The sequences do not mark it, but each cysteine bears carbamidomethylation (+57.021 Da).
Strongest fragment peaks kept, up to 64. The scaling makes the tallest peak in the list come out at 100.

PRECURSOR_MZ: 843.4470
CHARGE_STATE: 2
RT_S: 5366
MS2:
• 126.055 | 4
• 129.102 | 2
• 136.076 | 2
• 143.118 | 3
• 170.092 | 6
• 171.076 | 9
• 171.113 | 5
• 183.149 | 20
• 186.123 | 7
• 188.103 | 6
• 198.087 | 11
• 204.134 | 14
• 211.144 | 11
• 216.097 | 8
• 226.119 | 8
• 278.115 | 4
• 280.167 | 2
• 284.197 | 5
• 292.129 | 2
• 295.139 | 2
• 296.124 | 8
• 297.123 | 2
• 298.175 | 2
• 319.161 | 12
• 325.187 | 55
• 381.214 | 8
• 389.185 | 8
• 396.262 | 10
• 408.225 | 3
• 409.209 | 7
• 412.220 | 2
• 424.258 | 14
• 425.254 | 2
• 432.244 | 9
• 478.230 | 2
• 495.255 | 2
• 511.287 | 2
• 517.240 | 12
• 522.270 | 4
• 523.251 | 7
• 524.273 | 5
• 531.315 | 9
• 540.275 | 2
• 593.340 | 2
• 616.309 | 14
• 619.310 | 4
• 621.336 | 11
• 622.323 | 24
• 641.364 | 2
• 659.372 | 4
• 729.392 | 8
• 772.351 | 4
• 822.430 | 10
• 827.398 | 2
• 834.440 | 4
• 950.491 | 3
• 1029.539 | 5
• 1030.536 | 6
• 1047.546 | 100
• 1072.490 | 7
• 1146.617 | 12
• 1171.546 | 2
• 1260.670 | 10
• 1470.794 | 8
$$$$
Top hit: QSPINVPQYQVLDGK (confidence 99%)
Mods: none | Elemental formula: C75H120N20O24 | Theoretical neutral mass: 1684.8784 Da | Share of listed intensity explained: 85% | Bond coverage: 11 of 14 | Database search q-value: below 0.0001 | Protein match: Carbonic anhydrase 1 (CAH1, P20507) | Species: Chlamydomonas reinhardtii | Precursor neutral mass: 1684.879 Da | Order taken from the database: Q1-S2, P3-I4, G14-K15
Explained peaks:
ion	m/z
y2	204.134
y3	319.161
y4	432.244
y5	531.315
y6	659.372
y7	822.430
y8	950.491
y9	1047.546
y9++	524.273
y10	1146.617
y11	1260.670
y13	1470.794
b2	216.097
b5	540.275
y1-H2O	129.102
y2-H2O	186.123
y6-H2O	641.364
y9-H2O	1029.539
b2-H2O	198.087
b3-H2O	295.139
b3-NH3	296.124
b4-H2O	408.225
b4-NH3	409.209
b5-H2O	522.270
b5-NH3	523.251
b6-H2O	621.336
b6-NH3	622.323
a2	188.103
precursor-H2O++	834.440
int. PI-CO	183.149
int. PI	211.144
int. PQ	226.119
int. SPI-H2O	280.167
int. QY	292.129
int. SPI	298.175
int. PIN	325.187
int. PQY	389.185
int. SPIN	412.220
int. PINV	424.258
int. PQYQ	517.240
int. PQYQV	616.309
int. PQYQVL	729.392
Imm-Y	136.076
y9-H2O 13C	1030.536

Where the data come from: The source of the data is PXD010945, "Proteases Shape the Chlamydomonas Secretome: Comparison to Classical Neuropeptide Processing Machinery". This sample is of Chlamydomonas reinhardtii origin. Experimental condition: material: soluble secretome of mating gametes; extract: SDS-PAGE gel slice, tryptic digest. The proteins had been digested by trypsin. Mass spectrometer: Orbitrap Fusion.